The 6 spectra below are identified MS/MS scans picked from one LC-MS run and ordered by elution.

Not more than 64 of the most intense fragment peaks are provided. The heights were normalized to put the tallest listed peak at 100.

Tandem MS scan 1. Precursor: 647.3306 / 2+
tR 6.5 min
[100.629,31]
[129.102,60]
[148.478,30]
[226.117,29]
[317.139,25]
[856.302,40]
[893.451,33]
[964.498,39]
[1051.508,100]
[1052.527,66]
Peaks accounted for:
226.117,b2-NH3
893.451,y8
964.498,y9
1051.508,y10
Candidate peptides:
1) NKSAEFAQTAAR (confidence 90%)
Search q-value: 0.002
Organism: Eubacterium maltosivorans
Stretches of unproven order: N1-K2, E5-R12

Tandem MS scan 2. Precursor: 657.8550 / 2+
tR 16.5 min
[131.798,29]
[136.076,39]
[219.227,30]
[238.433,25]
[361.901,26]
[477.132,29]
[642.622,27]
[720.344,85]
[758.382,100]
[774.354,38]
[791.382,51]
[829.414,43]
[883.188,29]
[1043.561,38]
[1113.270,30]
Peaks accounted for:
758.382,y7
829.414,y8
1043.561,y10
Candidate peptides:
1) TGITLAPEAGTQR (confidence 90%)
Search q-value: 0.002
Organism: Eubacterium maltosivorans
Stretches of unproven order: T1-I3, T4-L5, P7-R13

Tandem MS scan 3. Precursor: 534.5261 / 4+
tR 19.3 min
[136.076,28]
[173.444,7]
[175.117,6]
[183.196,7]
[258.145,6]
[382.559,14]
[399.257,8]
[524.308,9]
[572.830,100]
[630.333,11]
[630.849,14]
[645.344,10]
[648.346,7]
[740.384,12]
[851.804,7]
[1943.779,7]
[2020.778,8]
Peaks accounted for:
136.076,imm(Y)
175.117,y1
399.257,y7^2
524.308,y9^2
572.830,y10^2
740.384,y13^2
Candidate peptides:
1) EAVIDQGYDPSYGARPLKR (confidence 90%)
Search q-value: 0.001
Organism: Eubacterium maltosivorans
Stretches of unproven order: E1-Q6, G7-D9, S11-Y12, G13-K18

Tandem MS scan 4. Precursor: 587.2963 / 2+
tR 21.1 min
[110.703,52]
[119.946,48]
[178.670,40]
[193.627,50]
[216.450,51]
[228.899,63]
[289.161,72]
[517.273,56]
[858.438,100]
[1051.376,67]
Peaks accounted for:
289.161,y2
517.273,y4
858.438,y7
Candidate peptides:
1) DSINNIIDNR (confidence 90%)
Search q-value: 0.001
Organism: Eubacterium maltosivorans
Stretches of unproven order: D1-I3, N4-I6, I7-D8, N9-R10

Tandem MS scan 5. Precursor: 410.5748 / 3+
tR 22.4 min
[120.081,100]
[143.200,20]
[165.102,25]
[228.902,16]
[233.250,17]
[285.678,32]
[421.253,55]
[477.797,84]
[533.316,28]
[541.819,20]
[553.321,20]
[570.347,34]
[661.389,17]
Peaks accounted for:
120.081,imm(F)
285.678,y5^2
421.253,y8^2
477.797,y9^2
533.316,y10-NH3^2
541.819,y10^2
553.321,y5-NH3
570.347,y5
Candidate peptides:
1) FQLTGIPAARR (confidence 90%)
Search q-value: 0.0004
Organism: Eubacterium maltosivorans
Stretches of unproven order: T4-I6, P7-R11

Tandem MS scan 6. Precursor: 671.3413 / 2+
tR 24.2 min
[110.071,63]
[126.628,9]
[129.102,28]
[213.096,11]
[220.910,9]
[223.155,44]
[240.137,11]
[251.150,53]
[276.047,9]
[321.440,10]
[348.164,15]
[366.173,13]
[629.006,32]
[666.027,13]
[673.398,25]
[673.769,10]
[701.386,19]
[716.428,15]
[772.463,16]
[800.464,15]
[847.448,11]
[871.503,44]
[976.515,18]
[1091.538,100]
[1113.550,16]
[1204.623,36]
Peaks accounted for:
110.071,imm(H)
223.155,a2
251.150,b2
348.164,b3-H2O
366.173,b3
716.428,y6
976.515,y8
1091.538,y9
1204.623,y10
Candidate peptides:
1) HLDEMTEVLVR (confidence 90%)
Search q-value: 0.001
Organism: Eubacterium maltosivorans
Stretches of unproven order: E4-M5, T6-R11

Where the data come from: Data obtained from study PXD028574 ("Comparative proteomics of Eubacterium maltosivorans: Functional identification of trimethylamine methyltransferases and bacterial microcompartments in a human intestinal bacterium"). The sample under study is from Eubacterium maltosivorans. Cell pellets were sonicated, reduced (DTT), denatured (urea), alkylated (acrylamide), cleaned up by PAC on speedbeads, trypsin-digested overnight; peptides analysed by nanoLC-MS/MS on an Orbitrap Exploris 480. Recorded for this sample: material: cells; medium: basal medium with 2.5 g/L peptone and 2.5 g/L yeast extract; treatment: betaine; dose: 20 mM; time: late exponential phase. The protease used was trypsin. MS/MS on Orbitrap Exploris 480, fragmentation by HCD.